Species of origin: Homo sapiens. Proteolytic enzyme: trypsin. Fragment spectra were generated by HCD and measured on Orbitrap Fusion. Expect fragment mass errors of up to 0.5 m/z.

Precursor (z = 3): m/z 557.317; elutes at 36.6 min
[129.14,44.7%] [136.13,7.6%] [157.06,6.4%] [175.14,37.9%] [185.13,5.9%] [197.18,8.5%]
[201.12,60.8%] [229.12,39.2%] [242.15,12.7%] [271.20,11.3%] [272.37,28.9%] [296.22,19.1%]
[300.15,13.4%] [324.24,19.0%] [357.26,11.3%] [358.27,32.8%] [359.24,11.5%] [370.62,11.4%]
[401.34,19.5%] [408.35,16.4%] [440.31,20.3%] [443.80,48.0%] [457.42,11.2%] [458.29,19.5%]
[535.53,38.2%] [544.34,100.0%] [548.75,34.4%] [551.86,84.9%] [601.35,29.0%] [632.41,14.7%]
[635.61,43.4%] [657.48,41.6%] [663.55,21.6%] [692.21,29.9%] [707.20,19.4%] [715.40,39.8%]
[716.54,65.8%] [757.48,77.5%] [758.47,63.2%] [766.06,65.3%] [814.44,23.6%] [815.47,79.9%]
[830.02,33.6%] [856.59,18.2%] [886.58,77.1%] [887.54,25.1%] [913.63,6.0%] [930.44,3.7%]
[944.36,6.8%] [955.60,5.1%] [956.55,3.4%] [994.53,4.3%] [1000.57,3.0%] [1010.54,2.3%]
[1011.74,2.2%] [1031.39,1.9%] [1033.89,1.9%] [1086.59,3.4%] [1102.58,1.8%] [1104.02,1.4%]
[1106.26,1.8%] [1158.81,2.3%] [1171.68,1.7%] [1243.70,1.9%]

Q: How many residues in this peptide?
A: Number of residues: 14.

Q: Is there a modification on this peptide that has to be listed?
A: Nope.

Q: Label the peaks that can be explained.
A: a1 at 129.14, y1-H2O at 157.06, y1 at 175.14, y3++ at 201.12, y2-NH3 at 271.20, b6++ or b9+++ at 357.26, y3 at 401.34, b9++ at 535.53, y5 at 601.35, b11++ at 635.61, b12++ at 692.21, y12++ at 707.20, y6 at 716.54, y13++ at 757.48, y9 at 1086.59

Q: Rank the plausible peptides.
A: RTGIREQLDAELLR, 99%